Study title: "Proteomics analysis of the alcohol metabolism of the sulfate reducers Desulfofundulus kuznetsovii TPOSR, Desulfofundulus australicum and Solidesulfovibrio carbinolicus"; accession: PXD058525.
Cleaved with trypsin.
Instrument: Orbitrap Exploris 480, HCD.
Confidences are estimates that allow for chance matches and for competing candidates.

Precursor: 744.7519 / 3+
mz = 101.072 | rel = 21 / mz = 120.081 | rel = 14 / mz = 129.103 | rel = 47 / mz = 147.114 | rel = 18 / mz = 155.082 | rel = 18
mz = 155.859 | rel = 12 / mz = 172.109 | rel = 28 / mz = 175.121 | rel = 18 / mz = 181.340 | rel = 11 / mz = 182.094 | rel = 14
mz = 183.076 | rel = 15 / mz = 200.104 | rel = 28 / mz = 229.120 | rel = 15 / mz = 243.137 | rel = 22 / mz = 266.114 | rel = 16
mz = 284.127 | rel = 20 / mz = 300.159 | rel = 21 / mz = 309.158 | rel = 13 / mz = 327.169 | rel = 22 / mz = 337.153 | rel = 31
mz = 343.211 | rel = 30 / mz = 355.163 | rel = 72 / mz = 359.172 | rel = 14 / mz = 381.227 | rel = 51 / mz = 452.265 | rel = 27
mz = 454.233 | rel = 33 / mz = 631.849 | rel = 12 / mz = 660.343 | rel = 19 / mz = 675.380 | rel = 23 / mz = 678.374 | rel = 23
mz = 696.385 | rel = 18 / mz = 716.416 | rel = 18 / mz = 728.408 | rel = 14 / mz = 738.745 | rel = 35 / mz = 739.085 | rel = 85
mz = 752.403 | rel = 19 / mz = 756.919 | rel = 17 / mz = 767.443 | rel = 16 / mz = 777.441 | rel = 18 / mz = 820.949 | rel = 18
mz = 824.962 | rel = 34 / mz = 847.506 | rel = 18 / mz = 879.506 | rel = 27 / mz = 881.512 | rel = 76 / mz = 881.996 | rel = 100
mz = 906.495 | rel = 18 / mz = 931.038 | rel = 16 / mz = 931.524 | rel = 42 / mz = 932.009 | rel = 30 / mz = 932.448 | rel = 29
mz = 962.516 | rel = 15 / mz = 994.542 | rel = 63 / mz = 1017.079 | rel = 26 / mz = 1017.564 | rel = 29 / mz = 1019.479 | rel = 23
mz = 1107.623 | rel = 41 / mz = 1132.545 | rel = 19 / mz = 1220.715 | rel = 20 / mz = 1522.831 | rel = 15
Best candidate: QATAVLDALELLDGEKIAPHK (very strong, 99%)
Elemental formula: C99H166N26O32 | Precursor mass error: +7.9 ppm | Intensity explained: 58% | Cleavages seen: 12 of 20 | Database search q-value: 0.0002 | From protein: ATPase (C3Y92_05965, A0A4P6HI36) | Location: 723-743 | Measured neutral mass: 2231.234 Da
Interpreted peaks: 147.114 y1, 381.227 y3, 452.265 y4, 879.506 y8, 994.542 y9, 1107.623 y10, 1220.715 y11, 675.380 y12^2, 767.443 y14^2, 824.962 y15^2, 931.038 y17^2, 1017.079 y19^2, 200.104 b2, 129.103 y1-H2O, 182.094 b2-H2O, 183.076 b2-NH3, 284.127 b3-NH3, 355.163 b4-NH3, 454.233 b5-NH3, 752.403 b8-H2O, 881.996 b17-H2O^2, 101.072 a1, 172.109 a2, 738.745 parent-H2O^3, 739.085 parent-NH3^3, 229.120 internal LD, 243.137 internal LE, 300.159 internal LDA